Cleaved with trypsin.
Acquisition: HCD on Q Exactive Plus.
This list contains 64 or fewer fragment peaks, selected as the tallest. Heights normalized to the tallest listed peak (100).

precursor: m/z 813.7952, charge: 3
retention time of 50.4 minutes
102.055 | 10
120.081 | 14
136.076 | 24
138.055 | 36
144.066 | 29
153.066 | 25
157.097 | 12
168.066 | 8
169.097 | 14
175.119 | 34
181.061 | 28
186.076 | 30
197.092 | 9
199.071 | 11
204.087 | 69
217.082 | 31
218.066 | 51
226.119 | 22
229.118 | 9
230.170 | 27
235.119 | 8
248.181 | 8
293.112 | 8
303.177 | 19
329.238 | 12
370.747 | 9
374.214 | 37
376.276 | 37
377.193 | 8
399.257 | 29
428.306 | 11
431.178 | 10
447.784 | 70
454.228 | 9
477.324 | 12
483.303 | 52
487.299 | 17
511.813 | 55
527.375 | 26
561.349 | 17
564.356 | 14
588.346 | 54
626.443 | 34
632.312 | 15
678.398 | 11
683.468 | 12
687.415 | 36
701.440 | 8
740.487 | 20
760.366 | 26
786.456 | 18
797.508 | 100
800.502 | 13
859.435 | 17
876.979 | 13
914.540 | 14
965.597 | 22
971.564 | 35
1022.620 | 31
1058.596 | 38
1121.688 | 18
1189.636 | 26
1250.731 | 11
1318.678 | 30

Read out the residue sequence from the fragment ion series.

The precursor at m/z 813.7952, charge 3+, has a neutral mass of 2438.364 Da.

y series, C-terminal residue first, counted from water plus a proton (19.018):
y1 175.119: +156.101 = R
y2 303.177: +128.058 = Q
y3 374.214: +71.037 = A
y4 487.299: +113.085 = L/I
y5 588.346: +101.047 = T
y6 687.415: +99.069 = V
y7 800.502: +113.087 = L/I
y8 914.540: +114.038 = N
y9 971.564: +57.024 = G
y10 1058.596: +87.032 = S
y11 1189.636: +131.040 = M
y12 1318.678: +129.042 = E
Remaining mass between the last y ion and MH+: 1120.69 = an unresolved gap

We read the b series from the N-terminus, starting from a proton (1.007):
b1 329.238: +328.231 = V with the terminal +229.16
b2 428.306: +99.068 = V
b3 527.375: +99.069 = V
b4 626.443: +99.068 = V
b5 683.468: +57.025 = G
b6 740.487: +57.019 = G
b7 797.508: +57.021 = G
b9 965.597: +168.089 = possibly A + P (order not shown)
b10 1022.620: +57.023 = G
b11 1121.688: +99.068 = V
b12 1250.731: +129.043 = E

What the steps support is [TMT6plex]-VVVVGGG[168.089 Da]GVEMSGNLVTLAQR; they leave the rest open. Leu and Ile weigh the same, so both are written L.

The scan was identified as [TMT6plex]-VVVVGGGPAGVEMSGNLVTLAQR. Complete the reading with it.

PA weighs 168.090, for the gap of 168.089.
Total: 2438.352 Da calculated, 2438.364 Da from the precursor.

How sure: 99%
Marked peaks:
mz,ion
102.06,immonium E
157.10,internal-VG
169.10,internal-PA
175.12,y1+
226.12,internal-GPA
229.12,internal-VE
230.17,whole tag
303.18,y2+
329.24,b1+
374.21,y3+
428.31,b2+
454.23,internal-PAGVE
487.30,y4+
527.38,b3+
588.35,y5+
626.44,b4+
683.47,b5+
687.42,y6+
740.49,b6+
797.51,b7+
800.50,y7+
914.54,y8+
965.60,b9+
971.56,y9+
1022.62,b10+
1058.60,y10+
1121.69,b11+
1189.64,y11+
1250.73,b12+
1318.68,y12+